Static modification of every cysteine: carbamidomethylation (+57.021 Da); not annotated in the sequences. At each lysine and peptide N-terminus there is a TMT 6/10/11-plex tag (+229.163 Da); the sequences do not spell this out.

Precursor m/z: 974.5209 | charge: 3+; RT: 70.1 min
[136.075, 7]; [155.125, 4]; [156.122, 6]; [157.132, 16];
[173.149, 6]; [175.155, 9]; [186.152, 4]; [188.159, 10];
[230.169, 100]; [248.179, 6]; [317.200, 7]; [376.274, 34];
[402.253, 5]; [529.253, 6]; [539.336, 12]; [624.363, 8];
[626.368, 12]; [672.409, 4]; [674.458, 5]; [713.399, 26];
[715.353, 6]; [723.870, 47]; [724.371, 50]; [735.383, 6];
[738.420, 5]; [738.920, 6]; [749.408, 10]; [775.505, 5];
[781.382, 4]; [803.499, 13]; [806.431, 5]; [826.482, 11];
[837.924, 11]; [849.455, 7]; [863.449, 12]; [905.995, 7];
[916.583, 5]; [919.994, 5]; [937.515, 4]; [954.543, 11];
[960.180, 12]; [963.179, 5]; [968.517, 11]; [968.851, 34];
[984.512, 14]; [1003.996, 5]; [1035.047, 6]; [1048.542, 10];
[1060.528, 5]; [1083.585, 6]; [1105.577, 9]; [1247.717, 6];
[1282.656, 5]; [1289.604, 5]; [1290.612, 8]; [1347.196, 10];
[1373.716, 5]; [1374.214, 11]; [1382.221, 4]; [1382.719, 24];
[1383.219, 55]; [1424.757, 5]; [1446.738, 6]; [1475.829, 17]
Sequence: no peptide assigned
Precursor neutral mass: 2920.541 Da

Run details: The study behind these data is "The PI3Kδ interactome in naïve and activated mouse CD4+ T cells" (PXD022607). Sample organism: Mus musculus. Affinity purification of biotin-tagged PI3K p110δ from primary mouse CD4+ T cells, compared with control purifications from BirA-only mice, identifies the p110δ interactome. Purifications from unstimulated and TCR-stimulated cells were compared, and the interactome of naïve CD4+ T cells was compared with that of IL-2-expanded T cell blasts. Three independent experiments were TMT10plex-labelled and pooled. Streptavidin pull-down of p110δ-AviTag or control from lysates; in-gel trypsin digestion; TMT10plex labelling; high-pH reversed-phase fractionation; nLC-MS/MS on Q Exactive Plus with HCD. Conditions of this sample: material: CD4+ T cell blasts; extract: streptavidin affinity purification; mixed: p110δ-AviTag vs control pull-down, unstimulated vs TCR-stimulated. The protein sample was treated with trypsin for digestion. Spectra from Q Exactive Plus, fragmentation method HCD.